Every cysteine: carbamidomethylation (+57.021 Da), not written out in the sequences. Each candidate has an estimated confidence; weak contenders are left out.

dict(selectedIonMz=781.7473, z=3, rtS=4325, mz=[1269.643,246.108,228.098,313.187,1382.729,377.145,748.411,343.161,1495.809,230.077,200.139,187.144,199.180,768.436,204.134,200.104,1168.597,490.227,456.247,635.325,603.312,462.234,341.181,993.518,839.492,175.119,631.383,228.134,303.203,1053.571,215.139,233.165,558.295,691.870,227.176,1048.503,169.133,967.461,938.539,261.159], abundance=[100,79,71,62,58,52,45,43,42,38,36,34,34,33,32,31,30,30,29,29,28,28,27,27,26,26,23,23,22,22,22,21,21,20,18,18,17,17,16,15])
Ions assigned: {"y(2) +GK": 204.134, "y(3) +V": 303.203, "y(6) +AEK": 631.383, "y(7) +H": 768.436, "y(9) +VA": 938.539, "y(10) +D": 1053.571, "y(11) +D": 1168.597, "y(12) +T": 1269.643, "y(12)++": 635.325, "y(13) +I": 1382.729, "y(13)++": 691.870, "y(14) +L": 1495.809, "y(14)++": 748.411, "b(3) +SGT": 246.108, "b(3)-H2O": 228.098, "b(4)-H2O": 341.181, "int(TI-CO)": 187.144, "int(IL-CO)": 199.180, "int(NI-CO)": 200.139, "int(TI)": 215.139, "int(IL)": 227.176, "int(NI)": 228.134, "int(DN)": 230.077, "int(IF-CO)": 233.165, "int(IF)": 261.159, "int(DNI)": 343.161, "int(FDN)": 377.145, "int(DNIL)": 456.247, "int(IFDN)": 490.227}
Ranking:
- SGTIFDNILITDDVAHAEKVGK (confidence 99%)
Modified residues: none
Chemical formula: C103H167N27O35
Calculated mass: 2342.2118 Da
Precursor mass error: +3.5 ppm
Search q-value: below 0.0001
Observed mass: 2342.220 Da
Order not shown by the fragments: S1-T3, I4-I8, V14-A15, A17-K19, G21-K22

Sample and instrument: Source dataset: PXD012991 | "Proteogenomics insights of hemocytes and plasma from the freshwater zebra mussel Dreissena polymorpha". organism=Dreissena polymorpha. For digestion, trypsin was used. Spectra from Q Exactive.